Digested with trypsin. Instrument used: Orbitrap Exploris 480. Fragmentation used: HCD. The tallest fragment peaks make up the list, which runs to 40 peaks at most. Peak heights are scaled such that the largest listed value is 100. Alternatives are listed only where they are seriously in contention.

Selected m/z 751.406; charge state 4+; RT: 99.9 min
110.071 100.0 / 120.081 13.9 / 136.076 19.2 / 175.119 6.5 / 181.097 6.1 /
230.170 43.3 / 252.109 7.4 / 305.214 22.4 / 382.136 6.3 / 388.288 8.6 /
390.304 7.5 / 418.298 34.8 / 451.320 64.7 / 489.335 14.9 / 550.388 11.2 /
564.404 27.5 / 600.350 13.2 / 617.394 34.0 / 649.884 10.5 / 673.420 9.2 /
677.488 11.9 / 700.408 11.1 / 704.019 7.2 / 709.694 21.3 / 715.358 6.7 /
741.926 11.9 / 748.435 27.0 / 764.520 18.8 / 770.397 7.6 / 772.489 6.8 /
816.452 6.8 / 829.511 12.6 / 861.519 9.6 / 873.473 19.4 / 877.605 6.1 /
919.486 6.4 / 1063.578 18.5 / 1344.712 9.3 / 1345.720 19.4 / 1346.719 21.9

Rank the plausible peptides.
[+304.2071]-LAQMISDHNDADFEEK[+304.2071]VK[+304.2071] (99%)

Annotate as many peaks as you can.
y1+ +K[+304.2071] 451.32 | y2+ +V 550.39 | b1+ +[+304.2071]-L 418.30 | b2+ +A 489.34 | b3+ +Q 617.39 | b4+ +M 748.44 | b5+ +I 861.52 | b7+ +SD 1063.58 | b10++ +HND 715.36 | a1+ 390.30 | int(HN) 252.11 | imm(H) 110.07 | imm(F) 120.08 | tag ion 305.21

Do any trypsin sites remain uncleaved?
The peptide has 1, after K16.

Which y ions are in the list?
y1 and y2.